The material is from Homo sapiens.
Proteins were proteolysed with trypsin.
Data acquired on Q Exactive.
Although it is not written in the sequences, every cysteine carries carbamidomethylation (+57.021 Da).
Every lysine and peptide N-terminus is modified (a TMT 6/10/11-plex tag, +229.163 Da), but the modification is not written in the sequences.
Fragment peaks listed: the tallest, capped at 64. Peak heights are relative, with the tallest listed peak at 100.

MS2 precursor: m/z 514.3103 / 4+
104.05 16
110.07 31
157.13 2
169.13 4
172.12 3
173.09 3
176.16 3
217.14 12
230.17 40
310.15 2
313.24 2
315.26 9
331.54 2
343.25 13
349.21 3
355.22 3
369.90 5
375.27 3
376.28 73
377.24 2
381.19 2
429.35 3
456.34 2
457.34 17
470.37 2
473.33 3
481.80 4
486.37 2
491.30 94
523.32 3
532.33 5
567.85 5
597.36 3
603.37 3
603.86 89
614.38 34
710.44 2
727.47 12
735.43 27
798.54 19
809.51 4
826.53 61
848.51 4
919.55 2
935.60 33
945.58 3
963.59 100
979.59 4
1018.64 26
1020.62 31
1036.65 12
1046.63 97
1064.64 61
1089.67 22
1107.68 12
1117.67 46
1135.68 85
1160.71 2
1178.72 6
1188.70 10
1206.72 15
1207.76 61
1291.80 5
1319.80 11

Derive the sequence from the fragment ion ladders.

The 4+ precursor at m/z 514.3103 corresponds to a neutral mass of 2053.212 Da.

Stepping through the y ions from the C-terminus, beginning from water plus a proton (19.018):
y1 376.28: +357.26 = K(+229.16)
y2 491.30: +115.02 = D
y4 735.43: +244.13 = a gap consistent with F + P, or L/I + M
y5 848.51: +113.08 = L/I
y6 919.55: +71.04 = A
Difference between MH+ and the last y ion: 1134.67 = unidentified residues

b ions in order from the N-terminus, measured from a proton (1.007):
b 614.38: +613.37 = unidentified residues
b 727.47: +113.09 = L/I
b 826.53: +99.06 = V
b 963.59: +137.06 = H
b 1064.64: +101.05 = T
b 1135.68: +71.04 = A
b 1206.72: +71.04 = A
b 1319.80: +113.08 = L/I

Combined: {613.37}LVHTAAL{244.13}DK. These steps give only the mass of each gap. I and L are not distinguished.

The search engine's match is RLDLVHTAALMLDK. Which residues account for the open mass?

Gap 613.37 -> [TMT6plex]-RLD (613.375)
Gap 244.13 -> ML (244.125)
Total: 2053.212 Da calculated, 2053.212 Da from the precursor.

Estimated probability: 0.99
Marked peaks:
376.28 → y1+
491.30 → y2+
735.43 → y4+
848.51 → y5+
919.55 → y6+
614.38 → b3+
727.47 → b4+
826.53 → b5+
963.59 → b6+
1064.64 → b7+
1135.68 → b8+
1206.72 → b9+
603.86 → b9++
1319.80 → b10+
597.36 → b3-NH3+
710.44 → b4-NH3+
809.51 → b5-NH3+
945.58 → b6-H2O+
1046.63 → b7-H2O+
1117.67 → b8-H2O+
1188.70 → b9-H2O+
798.54 → a5+
935.60 → a6+
1036.65 → a7+
1107.68 → a8+
1178.72 → a9+
1291.80 → a10+
173.09 → internal TA
310.15 → internal HTA
381.19 → internal HTAA
104.05 → M immonium
110.07 → H immonium
230.17 → cleaved tag